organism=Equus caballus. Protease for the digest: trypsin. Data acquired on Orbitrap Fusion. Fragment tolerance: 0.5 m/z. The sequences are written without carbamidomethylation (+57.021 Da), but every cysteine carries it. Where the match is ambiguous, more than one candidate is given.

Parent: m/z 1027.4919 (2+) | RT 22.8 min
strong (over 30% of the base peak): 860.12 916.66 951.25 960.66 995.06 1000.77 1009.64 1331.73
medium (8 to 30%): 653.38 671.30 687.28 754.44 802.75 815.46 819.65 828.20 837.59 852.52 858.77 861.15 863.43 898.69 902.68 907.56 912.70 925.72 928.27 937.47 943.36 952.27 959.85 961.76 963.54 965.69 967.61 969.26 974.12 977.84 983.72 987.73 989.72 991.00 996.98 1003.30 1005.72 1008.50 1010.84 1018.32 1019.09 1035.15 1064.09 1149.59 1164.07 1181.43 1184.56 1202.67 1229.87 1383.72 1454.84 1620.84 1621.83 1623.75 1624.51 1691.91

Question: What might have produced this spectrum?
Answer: EKENVATTDTLESTTAGTSV
Probability: 0.99

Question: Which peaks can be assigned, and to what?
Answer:
| m/z | ion |
|---|---|
| 653.38 | b6-H2O |
| 671.30 | b6 |
| 754.44 | b7-H2O |
| 852.52 | y9 |
| 965.69 | y10 |
| 1202.67 | b11 |
| 1331.73 | b12 |
| 1383.72 | y14 |
| 1454.84 | y15 |
| 1620.84 | b15 |
| 1621.83 | b15+i |
| 1691.91 | b16 |

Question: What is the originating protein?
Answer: Lysine--tRNA ligase (KARS1, A0A5F5PL33), residues 606 to 625.

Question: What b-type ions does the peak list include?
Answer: b6, b11, b12, b15 and b16.

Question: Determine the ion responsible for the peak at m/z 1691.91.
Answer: m/z 1691.91: b16, the first 16 residues (EKENVATTDTLESTTA), charge 1+.